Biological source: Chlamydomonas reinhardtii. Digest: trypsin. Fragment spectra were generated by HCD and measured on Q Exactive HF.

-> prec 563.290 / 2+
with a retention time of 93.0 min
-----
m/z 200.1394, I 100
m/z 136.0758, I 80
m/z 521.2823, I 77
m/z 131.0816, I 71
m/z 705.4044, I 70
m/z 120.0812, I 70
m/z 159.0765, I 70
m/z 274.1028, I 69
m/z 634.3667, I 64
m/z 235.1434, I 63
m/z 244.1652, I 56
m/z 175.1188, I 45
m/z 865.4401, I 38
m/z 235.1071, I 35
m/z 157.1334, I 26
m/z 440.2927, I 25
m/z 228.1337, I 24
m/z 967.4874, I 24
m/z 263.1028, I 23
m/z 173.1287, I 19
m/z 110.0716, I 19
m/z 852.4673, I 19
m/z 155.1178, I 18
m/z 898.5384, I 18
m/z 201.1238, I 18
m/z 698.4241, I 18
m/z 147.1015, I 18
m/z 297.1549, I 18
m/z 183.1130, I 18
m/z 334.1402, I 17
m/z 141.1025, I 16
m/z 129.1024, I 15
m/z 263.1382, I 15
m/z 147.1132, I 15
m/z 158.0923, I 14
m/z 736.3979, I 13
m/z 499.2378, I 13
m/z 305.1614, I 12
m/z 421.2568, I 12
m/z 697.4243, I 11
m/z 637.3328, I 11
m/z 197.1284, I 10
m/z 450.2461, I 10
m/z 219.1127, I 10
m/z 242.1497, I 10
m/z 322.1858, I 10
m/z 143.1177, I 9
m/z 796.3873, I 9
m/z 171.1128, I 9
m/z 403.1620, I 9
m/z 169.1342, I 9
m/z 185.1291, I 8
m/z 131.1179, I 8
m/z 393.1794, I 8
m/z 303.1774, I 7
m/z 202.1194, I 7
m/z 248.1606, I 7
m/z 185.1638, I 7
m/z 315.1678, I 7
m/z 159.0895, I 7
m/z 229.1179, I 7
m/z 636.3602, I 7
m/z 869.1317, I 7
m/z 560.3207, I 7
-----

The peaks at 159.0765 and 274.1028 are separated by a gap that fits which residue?
Gap: 115.0263 | Match: aspartate (D) | Residue mass: 115.0269

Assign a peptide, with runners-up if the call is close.
SADFAIAQFR
Confidence in the match: 99%

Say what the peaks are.
175.1188 = y1 | 322.1858 = y2 | 450.2461 = y3 | 521.2823 = y4 | 634.3667 = y5 | 705.4044 = y6 | 852.4673 = y7 | 159.0765 = b2 | 274.1028 = b3 | 158.0923 = y1-NH3 | 305.1614 = y2-NH3 | 403.1620 = b4-H2O | 131.0816 = a2 | 157.1334 = int. AI-CO | 185.1291 = int. AI | 219.1127 = int. FA | 235.1071 = int. DF-CO | 263.1028 = int. DF | 334.1402 = int. ADF | 120.0812 = imm(F)

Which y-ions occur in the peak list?
y1, y2, y3, y4, y5, y6 and y7.

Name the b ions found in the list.
b2 and b3.